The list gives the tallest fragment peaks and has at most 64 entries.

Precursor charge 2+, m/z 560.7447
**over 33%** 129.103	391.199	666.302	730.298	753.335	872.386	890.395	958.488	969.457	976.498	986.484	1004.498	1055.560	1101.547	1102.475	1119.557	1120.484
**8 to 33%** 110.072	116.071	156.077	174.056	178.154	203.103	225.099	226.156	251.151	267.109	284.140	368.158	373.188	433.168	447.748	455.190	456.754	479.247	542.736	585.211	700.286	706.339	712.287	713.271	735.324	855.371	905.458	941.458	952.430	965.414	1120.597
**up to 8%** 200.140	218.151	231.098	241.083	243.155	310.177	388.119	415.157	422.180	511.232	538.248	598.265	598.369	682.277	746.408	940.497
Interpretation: TEHSPFHEH - 99%
Modifications: none | Error: +1.3 ppm | Bond coverage: 5 of 8 | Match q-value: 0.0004 | Protein: Hsp70-binding protein 1 (HSPBP1, Q9NZL4)
Assigned peaks: {"156.08": "y1", "422.18": "y3", "666.30": "y5", "753.34": "y6", "890.40": "y7", "231.10": "b2", "368.16": "b3", "455.19": "b4", "965.41": "b8", "267.11": "y2-H2O", "735.32": "y6-H2O", "872.39": "y7-H2O", "203.10": "a2", "1120.48": "p", "511.23": "int PFHE", "110.07": "immonium H"}

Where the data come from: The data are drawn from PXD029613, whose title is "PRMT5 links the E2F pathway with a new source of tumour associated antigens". Origin (species): Homo sapiens. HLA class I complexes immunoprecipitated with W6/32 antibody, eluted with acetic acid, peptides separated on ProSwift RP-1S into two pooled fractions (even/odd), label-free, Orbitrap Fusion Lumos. Conditions of this sample: strain: HCT116; material: colon cancer cells. The spectra come from peptides that were not subjected to protease digestion. Measured on Orbitrap Fusion Lumos.